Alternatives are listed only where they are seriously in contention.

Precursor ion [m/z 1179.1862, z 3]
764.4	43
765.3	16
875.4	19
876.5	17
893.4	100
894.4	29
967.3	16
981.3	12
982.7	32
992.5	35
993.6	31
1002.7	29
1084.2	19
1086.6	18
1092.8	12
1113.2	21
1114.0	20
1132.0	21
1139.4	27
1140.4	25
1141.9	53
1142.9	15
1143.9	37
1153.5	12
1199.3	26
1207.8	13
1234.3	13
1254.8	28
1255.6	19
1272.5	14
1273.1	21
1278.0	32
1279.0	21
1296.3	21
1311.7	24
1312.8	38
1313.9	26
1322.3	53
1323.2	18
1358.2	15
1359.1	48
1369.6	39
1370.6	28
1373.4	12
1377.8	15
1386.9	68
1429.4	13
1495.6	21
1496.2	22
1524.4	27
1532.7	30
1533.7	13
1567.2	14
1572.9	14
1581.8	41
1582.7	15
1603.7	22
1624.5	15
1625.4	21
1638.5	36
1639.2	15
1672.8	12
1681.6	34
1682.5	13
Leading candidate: IFLGDC[Carbamidomethyl]LYSNKPYTMEAYDDFVENC[Carbamidomethyl]SDIR (99%)
Calculated monoisotopic mass: 3534.5418 Da
Mass error: -1.4 ppm
Cleavages seen: 16 of 28
Labelled peaks:
764.4	43 (y6)
765.3	16 (y6 13C)
875.4	19 (y7-H2O)
876.5	17 (?)
893.4	100 (y7)
894.4	29 (y7 13C)
967.3	16 (b16++)
981.3	12 (?)
982.7	32 (b8 or y16++)
992.5	35 (y8)
993.6	31 (?)
1002.7	29 (b17++)
1084.2	19 (b18++)
1086.6	18 (?)
1092.8	12 (y27+++)
1113.2	21 (y18++)
1114.0	20 (?)
1132.0	21 (?)
1139.4	27 (?)
1140.4	25 (?)
1141.9	53 (b19++ or y28+++)
1142.9	15 (?)
1143.9	37 (?)
1153.5	12 (?)
1199.3	26 (b20++)
1207.8	13 (?)
1234.3	13 (y20++)
1254.8	28 (?)
1255.6	19 (?)
1272.5	14 (?)
1273.1	21 (?)
1278.0	32 (y21++)
1279.0	21 (?)
1296.3	21 (?)
1311.7	24 (b11)
1312.8	38 (?)
1313.9	26 (?)
1322.3	53 (b22++)
1323.2	18 (?)
1358.2	15 (?)
1359.1	48 (y22++)
1369.6	39 (y11)
1370.6	28 (y11 13C)
1373.4	12 (?)
1377.8	15 (b23-H2O++)
1386.9	68 (b23++)
1429.4	13 (?)
1495.6	21 (y24++)
1496.2	22 (?)
1524.4	27 (?)
1532.7	30 (y12)
1533.7	13 (y12 13C)
1567.2	14 (b26++)
1572.9	14 (?)
1581.8	41 (y26++)
1582.7	15 (?)
1603.7	22 (y13)
1624.5	15 (?)
1625.4	21 (?)
1638.5	36 (y27++)
1639.2	15 (?)
1672.8	12 (?)
1681.6	34 (b28++)
1682.5	13 (?)

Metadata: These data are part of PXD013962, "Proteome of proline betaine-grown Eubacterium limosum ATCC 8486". The sample material stems from Eubacterium limosum. Anaerobic cultures harvested at OD600 0.45; cryogrinding, RIPA and urea/thiourea lysis, TCA precipitation, trypsin digestion; 2D LC (high-pH C18, 8 fractions, then low-pH C18) on Orbitrap Fusion with CID/ETD ion-trap MS2. The sample: strain: ATCC 8486; material: cells; medium: defined medium with 50 mM proline betaine; treatment: growth substrate proline betaine. The protease used was trypsin. Instrument of acquisition: Orbitrap Fusion. Low-resolution MS/MS; allow 0.5 m/z on fragment masses.